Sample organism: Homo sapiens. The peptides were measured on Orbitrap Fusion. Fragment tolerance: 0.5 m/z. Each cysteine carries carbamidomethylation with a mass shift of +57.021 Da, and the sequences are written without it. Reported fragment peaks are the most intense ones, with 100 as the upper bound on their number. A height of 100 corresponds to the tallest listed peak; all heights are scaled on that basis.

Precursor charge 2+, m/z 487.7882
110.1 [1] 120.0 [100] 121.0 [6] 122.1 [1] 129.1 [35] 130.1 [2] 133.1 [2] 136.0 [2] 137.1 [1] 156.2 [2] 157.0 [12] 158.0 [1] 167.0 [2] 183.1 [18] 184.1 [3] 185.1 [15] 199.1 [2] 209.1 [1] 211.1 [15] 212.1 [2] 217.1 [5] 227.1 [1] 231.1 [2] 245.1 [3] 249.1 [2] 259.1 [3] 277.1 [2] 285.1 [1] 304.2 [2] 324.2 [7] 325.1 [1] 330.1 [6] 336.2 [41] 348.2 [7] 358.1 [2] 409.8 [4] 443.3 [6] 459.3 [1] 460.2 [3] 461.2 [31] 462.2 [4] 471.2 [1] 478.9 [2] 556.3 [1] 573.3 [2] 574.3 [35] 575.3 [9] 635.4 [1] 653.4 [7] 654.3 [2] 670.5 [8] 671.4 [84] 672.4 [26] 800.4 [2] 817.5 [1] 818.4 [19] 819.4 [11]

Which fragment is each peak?
120.0 -> immonium F, 129.1 -> a2, 136.0 -> immonium Y, 157.0 -> b2, 167.0 -> y1-H2O, 185.1 -> y1, 330.1 -> y2-H2O, 336.2 -> y5^2, 348.2 -> y2, 409.8 -> y6^2, 443.3 -> y3-H2O, 461.2 -> y3, 462.2 -> y3 isotope, 574.3 -> y4, 575.3 -> y4 isotope, 653.4 -> y5-H2O, 671.4 -> y5, 672.4 -> y5 isotope, 800.4 -> y6-H2O, 818.4 -> y6, 819.4 -> y6 isotope

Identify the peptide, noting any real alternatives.
- GVFPLLYR[Label:13C(6)15N(4)] 0.99